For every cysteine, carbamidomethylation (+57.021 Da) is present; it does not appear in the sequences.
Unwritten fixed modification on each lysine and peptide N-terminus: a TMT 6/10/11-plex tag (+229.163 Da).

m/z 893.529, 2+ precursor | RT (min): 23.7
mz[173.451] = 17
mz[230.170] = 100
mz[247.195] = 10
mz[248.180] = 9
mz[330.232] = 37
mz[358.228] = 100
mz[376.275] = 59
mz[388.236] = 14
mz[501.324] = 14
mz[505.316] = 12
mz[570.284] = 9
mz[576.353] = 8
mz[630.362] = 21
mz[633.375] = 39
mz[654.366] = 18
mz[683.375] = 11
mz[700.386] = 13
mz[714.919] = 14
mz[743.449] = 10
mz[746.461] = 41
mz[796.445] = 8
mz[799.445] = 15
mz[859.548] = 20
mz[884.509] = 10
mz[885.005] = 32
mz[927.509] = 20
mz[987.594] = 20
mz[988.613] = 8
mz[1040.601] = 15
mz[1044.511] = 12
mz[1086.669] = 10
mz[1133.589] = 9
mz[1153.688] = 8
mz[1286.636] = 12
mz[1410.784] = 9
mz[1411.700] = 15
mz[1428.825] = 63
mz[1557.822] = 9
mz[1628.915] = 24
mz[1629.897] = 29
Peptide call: QPGSTVQILGAEK
Reliability: confident, 99%
Modifications: only the fixed ones; Calculated monoisotopic mass: 1785.0402 Da; Explained intensity: 72%; Bonds covered: 9 of 12; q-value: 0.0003
Explained peaks:
tag ion: 230.17
a1: 330.23
b1: 358.23
y1: 376.28
y2: 505.32
internal PGSTVQ: 570.28
y3: 576.35
y4: 633.38
b5: 700.39
y12++: 714.92
y5: 746.46
b6: 799.45
y6: 859.55
p-H2O++: 884.51
p-NH3++: 885.01
b7: 927.51
y7: 987.59
b8: 1040.60
y8: 1086.67
b9: 1153.69
b12: 1410.78
y12: 1428.83

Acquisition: Sample from Arabidopsis thaliana. Liquid nitrogen grinding, urea lysis, TCA precipitation, trypsin digestion, TMT 6-plex labelling, high pH RP-HPLC into 18 fractions, nanoLC-MS/MS on Q Exactive with EASY-nLC 1000. Recorded for this sample: material: seedling. Proteolysis was carried out with trypsin. Tandem mass spectra were obtained on Q Exactive by means of HCD fragmentation.